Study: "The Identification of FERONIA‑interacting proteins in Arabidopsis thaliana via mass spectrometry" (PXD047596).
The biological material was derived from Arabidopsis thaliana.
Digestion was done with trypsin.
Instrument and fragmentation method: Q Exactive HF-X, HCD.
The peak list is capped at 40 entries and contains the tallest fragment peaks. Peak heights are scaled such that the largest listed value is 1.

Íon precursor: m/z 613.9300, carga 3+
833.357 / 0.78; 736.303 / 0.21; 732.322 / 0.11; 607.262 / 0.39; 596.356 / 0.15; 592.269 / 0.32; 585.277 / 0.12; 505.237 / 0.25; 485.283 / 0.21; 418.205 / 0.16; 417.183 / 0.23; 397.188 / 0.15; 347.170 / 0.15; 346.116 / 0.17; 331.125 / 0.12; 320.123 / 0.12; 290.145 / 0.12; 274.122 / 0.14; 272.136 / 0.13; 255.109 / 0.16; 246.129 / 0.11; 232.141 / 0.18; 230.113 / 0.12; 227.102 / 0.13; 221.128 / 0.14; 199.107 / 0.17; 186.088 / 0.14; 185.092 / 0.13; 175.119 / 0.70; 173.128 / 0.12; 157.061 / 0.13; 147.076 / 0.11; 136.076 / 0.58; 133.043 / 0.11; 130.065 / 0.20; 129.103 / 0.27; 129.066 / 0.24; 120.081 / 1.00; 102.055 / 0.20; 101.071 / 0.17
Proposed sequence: GQC[Carbamidomethyl]IASQDFPESAC[Carbamidomethyl]NR, 90%
Elemental formula: C73H114N24O28S2 | Error: +0.3 ppm | Share of listed intensity explained: 54% | Bonds covered: 6 of 15 | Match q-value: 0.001 | Precursor neutral mass: 1838.768 Da | Order taken from the database: G1-Q2, I4-F9, S12-N15
Explained peaks:
101.071  Imm-Q
102.055  Imm-E
120.081  Imm-F
133.043  Imm-C(cam)
175.119  y1
186.088  b2
199.107  internal PE-CO
227.102  internal PE
246.129  internal C[Carbamidomethyl]I-CO
272.136  y2-NH3
274.122  internal C[Carbamidomethyl]I
331.125  internal SQD
346.116  b3
417.183  y7++
607.262  y5
736.303  y6
833.357  y7